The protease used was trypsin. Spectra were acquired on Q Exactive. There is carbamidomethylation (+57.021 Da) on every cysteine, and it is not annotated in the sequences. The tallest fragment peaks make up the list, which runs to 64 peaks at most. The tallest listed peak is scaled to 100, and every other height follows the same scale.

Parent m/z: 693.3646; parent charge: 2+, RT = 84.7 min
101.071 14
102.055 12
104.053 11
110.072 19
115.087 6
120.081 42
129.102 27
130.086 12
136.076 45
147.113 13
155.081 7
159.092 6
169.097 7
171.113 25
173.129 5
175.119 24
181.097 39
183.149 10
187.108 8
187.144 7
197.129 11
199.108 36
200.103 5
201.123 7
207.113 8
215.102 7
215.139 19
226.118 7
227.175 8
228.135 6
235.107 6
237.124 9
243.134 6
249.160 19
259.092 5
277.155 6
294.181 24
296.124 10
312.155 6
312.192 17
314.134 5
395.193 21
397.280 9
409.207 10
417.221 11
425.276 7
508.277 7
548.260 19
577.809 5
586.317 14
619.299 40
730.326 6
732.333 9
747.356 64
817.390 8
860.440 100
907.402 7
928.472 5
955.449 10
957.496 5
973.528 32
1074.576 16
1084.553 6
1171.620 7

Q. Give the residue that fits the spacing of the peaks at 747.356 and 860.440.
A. Observed difference: 113.084. Matching residue: leucine or isoleucine (L/I). Residue mass: 113.084.

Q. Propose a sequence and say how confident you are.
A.
1. VDPTILQAMNQR	confident

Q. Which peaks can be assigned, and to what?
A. 101.071 = immonium Q, 104.053 = immonium M, 171.113 = int. PT-CO, 175.119 = y1, 181.097 = int. PT-H2O, 187.108 = a2, 187.144 = int. TI-CO, 197.129 = int. TI-H2O, 199.108 = int. PT, 200.103 = int. QA, 215.102 = b2, 215.139 = int. TI, 227.175 = int. IL, 294.181 = int. PTI-H2O, 296.124 = int. DPT-H2O, 312.155 = b3, 312.192 = int. PTI, 314.134 = int. DPT, 395.193 = b4-H2O, 417.221 = y3, 425.276 = int. PTIL, 508.277 = b5-H2O, 548.260 = y4, 577.809 = y10-NH3^2, 586.317 = y10^2, 619.299 = y5, 730.326 = y6-NH3, 747.356 = y6, 860.440 = y7, 973.528 = y8, 1074.576 = y9, 1171.620 = y10

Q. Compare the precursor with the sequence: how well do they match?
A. By calculation the m/z is 693.3639, which means an error of +1.0 ppm.

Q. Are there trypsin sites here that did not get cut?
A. None present.

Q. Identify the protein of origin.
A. N-acetylglucosamine-6-sulfatase (gnsb, A0A8C4DV94), residues 490 to 501.

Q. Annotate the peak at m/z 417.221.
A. m/z 417.221 is assigned as y3, that is, the last 3 residues (NQR), charge 1+.